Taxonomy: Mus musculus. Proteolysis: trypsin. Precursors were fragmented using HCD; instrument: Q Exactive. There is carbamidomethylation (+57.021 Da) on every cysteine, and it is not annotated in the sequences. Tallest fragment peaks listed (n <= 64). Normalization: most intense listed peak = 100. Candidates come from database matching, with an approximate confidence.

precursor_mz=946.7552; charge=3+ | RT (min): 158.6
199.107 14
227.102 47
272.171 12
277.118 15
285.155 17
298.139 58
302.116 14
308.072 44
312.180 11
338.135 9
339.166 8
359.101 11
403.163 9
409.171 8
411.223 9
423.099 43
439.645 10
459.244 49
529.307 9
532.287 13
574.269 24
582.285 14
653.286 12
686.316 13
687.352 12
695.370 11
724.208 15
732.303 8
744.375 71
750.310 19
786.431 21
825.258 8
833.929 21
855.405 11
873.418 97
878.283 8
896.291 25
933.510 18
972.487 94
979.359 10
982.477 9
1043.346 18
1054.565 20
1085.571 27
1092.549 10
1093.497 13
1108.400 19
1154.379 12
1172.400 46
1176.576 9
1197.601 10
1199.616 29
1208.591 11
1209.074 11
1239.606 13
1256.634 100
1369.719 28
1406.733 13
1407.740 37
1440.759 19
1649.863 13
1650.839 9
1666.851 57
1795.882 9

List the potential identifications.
{"M[Oxidation]CDPGM[Oxidation]TAFEPEALGNLVEGLDFHR": "high, 99%"}

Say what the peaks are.
internal-EP-CO 199.11
internal-EP 227.10
internal-FE 277.12
internal-LGN 285.16
internal-PEA 298.14
internal-PGM[Oxidation] 302.12
b2+ 308.07
y2+ 312.18
b3-CH4SO+ 359.10
internal-PGM[Oxidation]T 403.16
internal-PEAL 411.22
b3+ 423.10
y3+ 459.24
y4+ 574.27
internal-PEALGN 582.29
y5+ 687.35
b6+ 724.21
y6+ 744.38
b7+ 825.26
y15++ 833.93
y7-H2O+ 855.41
y7+ 873.42
b8-H2O+ 878.28
b8+ 896.29
y8+ 972.49
b9-CH4SO+ 979.36
y9+ 1085.57
b10-CH4SO+ 1108.40
b10-H2O+ 1154.38
b10+ 1172.40
y22-CH4SO++ 1176.58
y10+ 1199.62
y22++ 1208.59
y11-NH3+ 1239.61
y11+ 1256.63
y12+ 1369.72
y13+ 1440.76
y15+ 1666.85
y16+ 1795.88

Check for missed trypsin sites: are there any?
Count: 0.

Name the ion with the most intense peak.
The m/z 1256.634 peak is y11+, meaning the last 11 residues (GNLVEGLDFHR), charge 1+.